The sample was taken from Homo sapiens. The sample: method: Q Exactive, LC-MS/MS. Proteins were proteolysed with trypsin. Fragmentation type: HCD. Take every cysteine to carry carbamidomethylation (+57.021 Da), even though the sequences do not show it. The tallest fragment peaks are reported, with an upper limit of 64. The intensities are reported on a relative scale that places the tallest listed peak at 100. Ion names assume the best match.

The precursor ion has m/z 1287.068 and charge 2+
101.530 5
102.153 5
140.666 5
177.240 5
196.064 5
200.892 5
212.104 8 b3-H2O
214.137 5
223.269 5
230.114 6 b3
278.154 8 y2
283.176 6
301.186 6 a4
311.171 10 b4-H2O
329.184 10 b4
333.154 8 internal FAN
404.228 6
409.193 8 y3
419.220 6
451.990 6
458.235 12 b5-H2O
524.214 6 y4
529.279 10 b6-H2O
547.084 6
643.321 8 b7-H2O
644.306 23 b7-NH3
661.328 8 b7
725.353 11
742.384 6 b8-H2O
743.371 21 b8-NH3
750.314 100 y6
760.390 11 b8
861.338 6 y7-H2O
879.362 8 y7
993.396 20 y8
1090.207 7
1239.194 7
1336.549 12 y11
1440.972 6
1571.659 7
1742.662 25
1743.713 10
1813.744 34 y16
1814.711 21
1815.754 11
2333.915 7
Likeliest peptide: GATVFANVAGDSFNTQNEPEDMMK (high, 90%)
Molecular formula: C108H165N29O40S2
Explained intensity: 66%
Bond coverage: 11 of 23
From protein: Calcium/manganese antiporter SLC30A10 (SLC30A10, Q6XR72)
Protein positions: 205-228
Taxon: Homo sapiens
Order not shown by the fragments: G1-T3, F5-N7, A9-F13, N14-Q16, P19-E20, M23-K24